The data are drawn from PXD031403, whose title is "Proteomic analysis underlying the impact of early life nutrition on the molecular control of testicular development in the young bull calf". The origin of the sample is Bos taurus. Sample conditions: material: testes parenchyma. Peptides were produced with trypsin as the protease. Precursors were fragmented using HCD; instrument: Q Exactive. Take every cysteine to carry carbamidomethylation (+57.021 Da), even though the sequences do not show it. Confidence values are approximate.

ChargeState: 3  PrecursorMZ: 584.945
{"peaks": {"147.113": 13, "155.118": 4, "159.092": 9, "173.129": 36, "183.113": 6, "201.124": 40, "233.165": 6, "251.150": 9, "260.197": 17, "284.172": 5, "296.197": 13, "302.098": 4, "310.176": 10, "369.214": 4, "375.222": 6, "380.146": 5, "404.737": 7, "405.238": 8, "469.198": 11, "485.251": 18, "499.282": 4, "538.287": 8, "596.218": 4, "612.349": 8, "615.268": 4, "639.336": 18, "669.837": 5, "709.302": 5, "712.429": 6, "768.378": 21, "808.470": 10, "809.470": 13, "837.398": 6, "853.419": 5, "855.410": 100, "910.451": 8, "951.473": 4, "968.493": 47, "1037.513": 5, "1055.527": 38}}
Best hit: HLYAWNDGNQMIYK (confidence 90%)
Modified residues: none
Matched intensity: 12%
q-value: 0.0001
Species: Bos taurus
Neutral mass: 1751.813 Da
Fragment ions:
mz,ion
147.113,y1
310.176,y2
853.419,y7
251.150,b2
485.251,b4
159.092,imm W
Likely interfering peptide: LSISETYDLK, charge 2, m/z 584.81; its peaks: b2 201.124, y2 260.197, y3 375.222, y4 538.287, y5 639.336, y6 768.378, y7 855.410, y8 968.493, y9 1055.527